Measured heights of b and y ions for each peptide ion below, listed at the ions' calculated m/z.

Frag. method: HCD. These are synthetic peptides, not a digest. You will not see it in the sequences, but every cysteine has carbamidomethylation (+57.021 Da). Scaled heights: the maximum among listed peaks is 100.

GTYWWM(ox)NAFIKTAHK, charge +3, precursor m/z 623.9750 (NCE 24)
pk 147.113 6 (y_1+)
pk 159.076 8 (b_2+)
pk 422.756 2 (y_7++)
pk 508.219 8 (b_4+)
pk 515.296 6 (y_9++)
pk 584.352 2 (y_5+)
pk 588.813 25 (y_10++)
pk 681.853 100 (y_11++)
pk 774.893 77 (y_12++)
pk 844.504 2 (y_7+)
pk 856.424 25 (y_13++)

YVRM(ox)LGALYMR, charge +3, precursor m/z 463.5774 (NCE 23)
pk 175.119 8 (y_1+)
pk 235.115 9 (y_3++)
pk 263.139 2 (b_2+)
pk 283.641 7 (b_4++)
pk 291.657 23 (y_4++)
pk 306.159 23 (y_2+)
pk 340.183 4 (b_5++)
pk 368.694 23 (b_6++)
pk 404.213 21 (b_7++)
pk 460.755 10 (b_8++)
pk 469.223 100 (y_3+)
pk 563.797 53 (y_9++)
pk 566.276 4 (b_4+)
pk 582.307 63 (y_4+)
pk 613.331 22 (y_10++)
pk 653.344 39 (y_5+)
pk 679.360 3 (b_5+)
pk 710.365 25 (y_6+)
pk 736.381 15 (b_6+)
pk 807.418 47 (b_7+)
pk 920.502 6 (b_8+)

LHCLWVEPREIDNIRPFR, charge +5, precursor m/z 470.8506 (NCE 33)
pk 175.119 6 (y_1+)
pk 251.150 16 (b_2+)
pk 355.676 4 (b_5++)
pk 401.738 23 (y_6++)
pk 411.181 23 (b_3+)
pk 419.240 7 (y_3+)
pk 459.251 2 (y_7++)
pk 471.597 100 (y_11+++)
pk 514.611 17 (y_12+++)
pk 515.793 3 (y_8++)
pk 524.265 11 (b_4+)
pk 547.634 80 (y_13+++)
pk 580.315 5 (y_9++)
pk 609.660 17 (y_14+++)
pk 710.344 4 (b_5+)

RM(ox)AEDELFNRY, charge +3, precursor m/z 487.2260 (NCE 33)
pk 182.081 5 (y_1+)
pk 252.615 1 (b_4++)
pk 300.150 5 (y_4++)
pk 304.144 3 (b_2+)
pk 310.129 1 (b_5++)
pk 338.182 3 (y_2+)
pk 375.181 8 (b_3+)
pk 452.225 37 (y_3+)
pk 504.223 11 (b_4+)
pk 599.294 100 (y_4+)
pk 619.250 27 (b_5+)
pk 712.378 21 (y_5+)
pk 748.293 60 (b_6+)
pk 841.420 3 (y_6+)
pk 861.377 10 (b_7+)
pk 956.447 2 (y_7+)

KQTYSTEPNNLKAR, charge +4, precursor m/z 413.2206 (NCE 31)
pk 175.119 14 (y_1+)
pk 239.145 3 (y_6+++)
pk 246.156 11 (y_2+)
pk 257.161 5 (b_2+)
pk 271.496 7 (y_7+++)
pk 301.193 2 (y_5++)
pk 358.208 18 (b_3+)
pk 374.251 15 (y_3+)
pk 406.741 100 (y_7++)
pk 471.262 3 (y_8++)
pk 487.335 6 (y_4+)
pk 521.272 10 (b_4+)
pk 521.786 4 (y_9++)
pk 565.302 3 (y_10++)
pk 601.378 13 (y_5+)
pk 608.304 4 (b_5+)
pk 709.352 4 (b_6+)
pk 715.421 14 (y_6+)
pk 812.474 14 (y_7+)